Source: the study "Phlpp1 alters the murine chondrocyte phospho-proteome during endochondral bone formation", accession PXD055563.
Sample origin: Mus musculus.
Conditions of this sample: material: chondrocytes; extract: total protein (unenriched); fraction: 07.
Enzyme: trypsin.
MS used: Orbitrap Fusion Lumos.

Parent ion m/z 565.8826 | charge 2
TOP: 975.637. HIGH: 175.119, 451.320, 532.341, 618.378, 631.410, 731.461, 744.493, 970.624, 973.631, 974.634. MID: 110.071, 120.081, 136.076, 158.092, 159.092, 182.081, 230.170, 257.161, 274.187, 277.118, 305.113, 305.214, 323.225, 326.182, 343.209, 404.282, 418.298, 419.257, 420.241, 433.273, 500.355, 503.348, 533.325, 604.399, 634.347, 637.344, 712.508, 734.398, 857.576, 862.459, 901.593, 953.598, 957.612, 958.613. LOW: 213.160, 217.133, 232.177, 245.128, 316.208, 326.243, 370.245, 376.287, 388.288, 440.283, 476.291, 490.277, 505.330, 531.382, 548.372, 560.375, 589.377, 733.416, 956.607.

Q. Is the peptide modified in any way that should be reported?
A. Yes. Mods: a TMTpro tag on the N-terminus.

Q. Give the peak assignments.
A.
| m/z | ion |
|---|---|
| 175.12 | y1 |
| 631.41 | b3 |
| 744.49 | b4 |
| 532.34 | b2 |
| 305.21 | cleaved tag |
| 857.58 | b5 |
| 419.26 | b1 |
| 257.16 | y2-17 |
| 712.51 | y6 |
| 158.09 | y1-17 |
| 274.19 | y2 |
| 500.36 | y4 |
| 370.25 | y3-17 |
| 326.24 | internal LVL |

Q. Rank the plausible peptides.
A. [TMTpro]-NLVLLVR [0.99]